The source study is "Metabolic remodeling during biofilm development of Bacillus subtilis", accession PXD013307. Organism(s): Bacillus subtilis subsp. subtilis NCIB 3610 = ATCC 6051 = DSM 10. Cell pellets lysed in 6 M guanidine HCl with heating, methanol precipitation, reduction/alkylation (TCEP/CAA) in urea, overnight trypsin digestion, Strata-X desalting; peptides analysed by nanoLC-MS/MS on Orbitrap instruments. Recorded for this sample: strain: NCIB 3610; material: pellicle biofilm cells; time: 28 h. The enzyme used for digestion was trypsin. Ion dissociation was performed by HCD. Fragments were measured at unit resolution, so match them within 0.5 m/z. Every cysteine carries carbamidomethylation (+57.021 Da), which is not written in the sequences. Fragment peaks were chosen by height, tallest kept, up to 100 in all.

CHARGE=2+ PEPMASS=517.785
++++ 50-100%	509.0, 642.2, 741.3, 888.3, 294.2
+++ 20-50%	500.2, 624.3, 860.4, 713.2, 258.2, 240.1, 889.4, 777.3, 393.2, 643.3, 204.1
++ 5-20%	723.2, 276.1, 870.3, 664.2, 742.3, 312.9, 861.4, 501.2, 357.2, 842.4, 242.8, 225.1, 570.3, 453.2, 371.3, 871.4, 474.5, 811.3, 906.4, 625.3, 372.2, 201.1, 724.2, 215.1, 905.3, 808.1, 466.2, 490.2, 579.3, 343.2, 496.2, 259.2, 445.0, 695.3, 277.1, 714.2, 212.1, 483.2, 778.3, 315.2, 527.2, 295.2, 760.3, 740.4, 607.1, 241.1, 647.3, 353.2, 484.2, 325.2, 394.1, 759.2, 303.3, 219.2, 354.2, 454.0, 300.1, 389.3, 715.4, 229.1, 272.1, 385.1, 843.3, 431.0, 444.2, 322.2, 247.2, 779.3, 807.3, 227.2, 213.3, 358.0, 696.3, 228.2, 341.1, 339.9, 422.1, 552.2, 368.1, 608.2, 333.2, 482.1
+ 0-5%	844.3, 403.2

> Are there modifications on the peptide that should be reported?
Negative.

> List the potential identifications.
EQIRDVFK, probability 99%

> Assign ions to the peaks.
| m/z | ion |
|---|---|
| 294.2 | y2 +FK |
| 393.2 | y3 +V |
| 664.2 | y5 +RD |
| 777.3 | y6 +I |
| 905.3 | y7 +Q |
| 453.2 | y7++ |
| 258.2 | b2 +EQ |
| 527.2 | b4 +IR |
| 642.2 | b5 +D |
| 741.3 | b6 +V |
| 888.3 | b7 +F |
| 276.1 | y2-H2O |
| 490.2 | y4-H2O |
| 647.3 | y5-NH3 |
| 760.3 | y6-NH3 |
| 240.1 | b2-H2O |
| 353.2 | b3-H2O |
| 624.3 | b5-H2O |
| 723.2 | b6-H2O |
| 870.3 | b7-H2O |
| 371.3 | b3 or b6++ |
| 509.0 | parent-H2O++ |
| 394.1 | y3 13C |
| 625.3 | b5-H2O 13C |
| 643.3 | b5 13C |
| 724.2 | b6-H2O 13C |
| 742.3 | b6 13C |
| 778.3 | y6 13C |
| 889.4 | b7 13C |

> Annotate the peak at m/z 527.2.
The ion b4 accounts for m/z 527.2: the first 4 residues (EQIR), charge 1+.

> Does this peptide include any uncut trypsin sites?
The number of missed sites is 1: after R4.

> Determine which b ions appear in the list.
b2, b4, b5, b6 and b7.